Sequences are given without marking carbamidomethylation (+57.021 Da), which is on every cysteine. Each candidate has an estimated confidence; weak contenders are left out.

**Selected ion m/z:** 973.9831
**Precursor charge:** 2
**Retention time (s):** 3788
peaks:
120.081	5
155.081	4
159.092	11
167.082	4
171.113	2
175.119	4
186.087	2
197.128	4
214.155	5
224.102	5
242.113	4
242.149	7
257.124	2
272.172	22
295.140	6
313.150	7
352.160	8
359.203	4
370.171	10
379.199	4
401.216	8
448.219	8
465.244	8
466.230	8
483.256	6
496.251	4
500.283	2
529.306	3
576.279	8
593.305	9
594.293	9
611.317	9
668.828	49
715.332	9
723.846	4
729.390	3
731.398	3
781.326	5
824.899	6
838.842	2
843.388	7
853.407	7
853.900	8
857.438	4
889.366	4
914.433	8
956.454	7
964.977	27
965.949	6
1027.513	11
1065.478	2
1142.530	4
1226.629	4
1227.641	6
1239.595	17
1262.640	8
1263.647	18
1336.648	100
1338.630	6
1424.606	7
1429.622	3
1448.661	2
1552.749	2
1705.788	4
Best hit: QLGPSQPPDLAQAQDEPR, probability 0.99
Monoisotopic mass: 1945.9494 Da
Error: +1.2 ppm
Bonds covered: 13 of 17
Protein match: Transcriptional activator protein Pur-alpha (PURA, Q00577)
Location: 123-140
Protein's organism: Homo sapiens
Precursor neutral mass: 1945.952 Da
Fragment matches: GP internal at 155.081; LG internal at 171.113; y_1 at 175.119; a_2 at 214.155; GPS-H2O internal at 224.102; GPS internal at 242.113; b_2 at 242.149; y_2 at 272.172; PSQ-H2O internal at 295.140; PSQ internal at 313.150; GPSQ internal at 370.171; b_4-NH3 at 379.199; y_3 at 401.216; b_5-H2O at 465.244; b_5-NH3 at 466.230; b_5 at 483.256; b_6-H2O at 593.305; b_6-NH3 at 594.293; b_6 at 611.317; y_12²⁺ at 668.828; y_6 at 715.332; y_13-H2O²⁺ at 723.846; y_15²⁺ at 824.899; y_7 at 843.388; y_16²⁺ at 853.407; y_8 at 914.433; p-H2O²⁺ at 964.977; y_9 at 1027.513; y_10 at 1142.530; y_11 at 1239.595; y_12 at 1336.648

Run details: Organism: Homo sapiens. Frag. method: HCD.